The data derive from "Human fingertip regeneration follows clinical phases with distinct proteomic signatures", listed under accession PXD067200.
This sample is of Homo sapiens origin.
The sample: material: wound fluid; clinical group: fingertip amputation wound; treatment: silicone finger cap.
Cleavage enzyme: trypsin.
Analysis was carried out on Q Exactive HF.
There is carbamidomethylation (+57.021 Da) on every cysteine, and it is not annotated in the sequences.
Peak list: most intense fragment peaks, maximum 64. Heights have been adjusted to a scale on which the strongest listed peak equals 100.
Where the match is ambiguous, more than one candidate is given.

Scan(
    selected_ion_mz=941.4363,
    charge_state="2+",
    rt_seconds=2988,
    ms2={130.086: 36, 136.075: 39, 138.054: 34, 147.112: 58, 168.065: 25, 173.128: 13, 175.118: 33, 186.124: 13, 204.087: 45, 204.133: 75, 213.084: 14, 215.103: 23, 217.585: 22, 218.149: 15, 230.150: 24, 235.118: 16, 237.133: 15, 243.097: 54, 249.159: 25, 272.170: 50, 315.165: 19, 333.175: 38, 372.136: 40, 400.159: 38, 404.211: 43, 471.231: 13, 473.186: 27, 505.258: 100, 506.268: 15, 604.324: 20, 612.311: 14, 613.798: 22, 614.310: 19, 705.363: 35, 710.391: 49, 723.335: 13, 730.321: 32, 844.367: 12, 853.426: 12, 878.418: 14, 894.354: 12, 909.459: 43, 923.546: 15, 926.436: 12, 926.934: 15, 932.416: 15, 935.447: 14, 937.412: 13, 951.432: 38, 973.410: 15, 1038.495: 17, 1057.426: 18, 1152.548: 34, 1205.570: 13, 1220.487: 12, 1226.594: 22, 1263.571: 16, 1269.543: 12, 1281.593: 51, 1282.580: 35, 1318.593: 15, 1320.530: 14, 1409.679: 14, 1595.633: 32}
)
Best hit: (+26.02)-SEETKENEGFTVTAEGK (high, 85%); alternatively something unlisted (very low, 15%)
PTMs: an acetaldehyde adduct on the N-terminus
Mass error: -3.1 ppm
Explained intensity: 48%
Cleavages seen: 13 of 16
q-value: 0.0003
Species: Homo sapiens
Observed mass: 1880.858 Da
Explained peaks:
130.086 y1-NH3+
147.112 y1+
186.124 y2-H2O+
204.133 y2+
215.103 a2+
230.150 internal TK
243.097 b2+
315.165 y3-H2O+
333.175 y3+
372.136 b3+
404.211 y4+
473.186 b4+
505.258 y5+
604.324 y6+
730.321 b6+
844.367 b7+
909.459 y9+
932.416 precursor-H2O++
973.410 b8+
1038.495 y10+
1152.548 y11+
1263.571 y12-H2O+
1281.593 y12+
1409.679 y13+